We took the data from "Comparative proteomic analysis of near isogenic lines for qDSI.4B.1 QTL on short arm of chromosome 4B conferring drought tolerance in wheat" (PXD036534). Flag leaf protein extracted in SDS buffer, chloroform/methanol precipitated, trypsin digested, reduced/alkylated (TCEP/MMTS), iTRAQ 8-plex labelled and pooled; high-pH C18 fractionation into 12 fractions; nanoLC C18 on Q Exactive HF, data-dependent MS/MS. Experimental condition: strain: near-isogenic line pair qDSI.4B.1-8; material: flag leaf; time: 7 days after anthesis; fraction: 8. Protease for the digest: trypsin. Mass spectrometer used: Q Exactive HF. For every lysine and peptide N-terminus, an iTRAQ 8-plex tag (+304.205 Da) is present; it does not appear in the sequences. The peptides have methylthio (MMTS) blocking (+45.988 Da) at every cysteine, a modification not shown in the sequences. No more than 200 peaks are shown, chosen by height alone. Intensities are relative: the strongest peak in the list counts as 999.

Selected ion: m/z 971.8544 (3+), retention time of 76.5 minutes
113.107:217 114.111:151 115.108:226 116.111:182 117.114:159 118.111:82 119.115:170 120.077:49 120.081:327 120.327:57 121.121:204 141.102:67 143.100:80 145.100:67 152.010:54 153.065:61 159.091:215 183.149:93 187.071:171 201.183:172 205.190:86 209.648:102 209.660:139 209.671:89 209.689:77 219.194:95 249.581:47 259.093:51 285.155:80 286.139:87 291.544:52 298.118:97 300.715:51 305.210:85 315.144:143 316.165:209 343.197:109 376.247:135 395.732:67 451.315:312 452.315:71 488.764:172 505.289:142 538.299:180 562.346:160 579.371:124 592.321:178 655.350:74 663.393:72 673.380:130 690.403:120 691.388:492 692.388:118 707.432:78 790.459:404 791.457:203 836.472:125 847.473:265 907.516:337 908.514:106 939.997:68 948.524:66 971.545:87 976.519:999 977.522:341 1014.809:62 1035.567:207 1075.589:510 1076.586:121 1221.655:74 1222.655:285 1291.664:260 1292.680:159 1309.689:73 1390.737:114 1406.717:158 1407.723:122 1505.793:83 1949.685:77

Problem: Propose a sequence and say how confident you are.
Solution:
- AESVVGEVFSVVGQWQAEQQK: very high, 99%

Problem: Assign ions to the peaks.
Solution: 113.11 is reporter ion | 114.11 is reporter ion | 115.11 is reporter ion | 116.11 is reporter ion | 117.11 is reporter ion | 118.11 is reporter ion | 119.12 is reporter ion | 121.12 is reporter ion | 159.09 is W immonium | 187.07 is int(GE) | 285.16 is int(VGQ) | 286.14 is int(VGE) | 305.21 is whole tag | 315.14 is int(QW) | 343.20 is int(SVVG) | 376.25 is b1 | 451.32 is y1 | 452.32 is y1 M+1 | 505.29 is b2 | 562.35 is y2-NH3 | 579.37 is y2 | 592.32 is b3 | 663.39 is a4 | 673.38 is b4-H2O | 690.40 is y3-NH3 | 691.39 is b4 | 692.39 is b4 M+1 | 707.43 is y3 | 790.46 is b5 | 791.46 is b5 M+1 | 836.47 is y4 | 847.47 is b6 | 907.52 is y5 | 908.51 is y5 M+1 | 948.52 is a7 | 976.52 is b7 | 977.52 is b7 M+1 | 1035.57 is y6 | 1075.59 is b8 | 1076.59 is b8 M+1 | 1221.66 is y7 | 1222.66 is b9 | 1291.66 is b10-H2O | 1309.69 is b10 | 1390.74 is b11-H2O | 1406.72 is y9 | 1407.72 is y9 M+1 | 1505.79 is y10

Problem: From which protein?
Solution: Uncharacterized protein (CAMPLR22A2D_LOCUS3826, A0A9R1EWE5), residues 82 to 102; number of other genes with the same peptide: 2.

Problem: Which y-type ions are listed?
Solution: y1, y2, y3, y4, y5, y6, y7, y9 and y10.

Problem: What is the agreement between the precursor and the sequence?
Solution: The theoretical value, m/z 971.8571, yields a relative error of -2.7 ppm.